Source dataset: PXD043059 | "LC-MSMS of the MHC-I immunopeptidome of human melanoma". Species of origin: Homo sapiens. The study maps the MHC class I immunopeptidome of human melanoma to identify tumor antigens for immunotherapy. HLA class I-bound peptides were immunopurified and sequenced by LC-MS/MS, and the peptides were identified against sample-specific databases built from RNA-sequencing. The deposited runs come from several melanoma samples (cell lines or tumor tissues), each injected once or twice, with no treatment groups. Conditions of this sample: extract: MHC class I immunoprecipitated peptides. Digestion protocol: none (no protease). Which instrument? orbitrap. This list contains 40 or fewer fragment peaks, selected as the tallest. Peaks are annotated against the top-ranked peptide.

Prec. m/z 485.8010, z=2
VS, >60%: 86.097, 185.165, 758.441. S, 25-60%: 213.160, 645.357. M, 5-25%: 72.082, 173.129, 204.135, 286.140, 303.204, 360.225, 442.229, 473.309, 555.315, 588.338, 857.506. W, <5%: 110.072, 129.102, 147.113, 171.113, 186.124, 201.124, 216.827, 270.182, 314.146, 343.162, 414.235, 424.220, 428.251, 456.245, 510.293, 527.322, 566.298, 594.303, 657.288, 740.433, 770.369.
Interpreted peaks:
| m/z | ion |
|---|---|
| 147.113 | y1 +K |
| 204.135 | y2 +G |
| 303.204 | y3 +V |
| 360.225 | y4 +G |
| 473.309 | y5 +L |
| 588.338 | y6 +D |
| 645.357 | y7 +G |
| 758.441 | y8 +I |
| 857.506 | y9 +V |
| 213.160 | b2 +LV |
| 129.102 | y1-18 |
| 186.124 | y2-18 |
| 740.433 | y8-18 |
| 185.165 | a2 |
| 171.113 | int IG |
| 270.182 | int VIG |
| 286.140 | int IGD |
| 343.162 | int GDLG |
| 72.082 | V immonium |
| 86.097 | L/I immonium |
Likeliest peptide: LVIGDLGVGK, probability 99%
Modifications: none
Monoisotopic mass: 969.5859 Da
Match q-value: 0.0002
Protein: Ras-related protein Rab-38 (RAB38, P57729)
Organism: Homo sapiens
Order not fixed by the main ion series: none